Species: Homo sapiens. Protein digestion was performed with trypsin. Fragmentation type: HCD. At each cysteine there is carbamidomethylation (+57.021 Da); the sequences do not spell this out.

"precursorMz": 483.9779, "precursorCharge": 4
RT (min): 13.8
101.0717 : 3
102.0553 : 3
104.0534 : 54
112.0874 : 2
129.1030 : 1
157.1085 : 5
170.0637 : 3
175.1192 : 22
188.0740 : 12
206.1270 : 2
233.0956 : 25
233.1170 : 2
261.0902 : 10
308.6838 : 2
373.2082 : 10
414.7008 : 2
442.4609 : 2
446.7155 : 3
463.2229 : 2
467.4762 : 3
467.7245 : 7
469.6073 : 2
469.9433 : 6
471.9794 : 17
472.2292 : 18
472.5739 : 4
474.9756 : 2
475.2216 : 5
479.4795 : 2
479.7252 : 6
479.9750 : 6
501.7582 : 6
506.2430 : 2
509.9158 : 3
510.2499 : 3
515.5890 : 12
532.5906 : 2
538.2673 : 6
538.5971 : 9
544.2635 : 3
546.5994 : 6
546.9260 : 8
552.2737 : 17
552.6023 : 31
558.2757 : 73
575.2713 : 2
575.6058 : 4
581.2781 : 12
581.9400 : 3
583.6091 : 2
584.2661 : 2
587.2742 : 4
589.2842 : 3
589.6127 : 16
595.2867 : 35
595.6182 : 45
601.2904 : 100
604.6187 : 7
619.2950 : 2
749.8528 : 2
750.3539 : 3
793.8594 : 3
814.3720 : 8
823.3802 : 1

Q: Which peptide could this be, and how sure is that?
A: {"MEQERQEQEERERR": "90%"}

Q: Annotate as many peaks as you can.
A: y1 +R (175.1192), y4²⁺ +RER (308.6838), y4³⁺ (206.1270), y5²⁺ +E (373.2082), y7²⁺ +QE (501.7582), y10³⁺ +RQE (472.5739), y11³⁺ +E (515.5890), y12³⁺ +Q (558.2757), y13³⁺ +E (601.2904), b2 +ME (261.0902), y1-H2O (157.1085), a2 (233.0956), p-H2O⁴⁺ (479.4795), p-NH3⁴⁺ (479.7252), imm(Q) (101.0717), imm(E) (102.0553), imm(M) (104.0534), imm(R-NH3) (112.0874), p-NH3⁴⁺ isotope (479.9750)

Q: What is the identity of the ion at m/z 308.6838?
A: That peak, m/z 308.6838, is y4²⁺: the last 4 residues (RERR), charge 2+.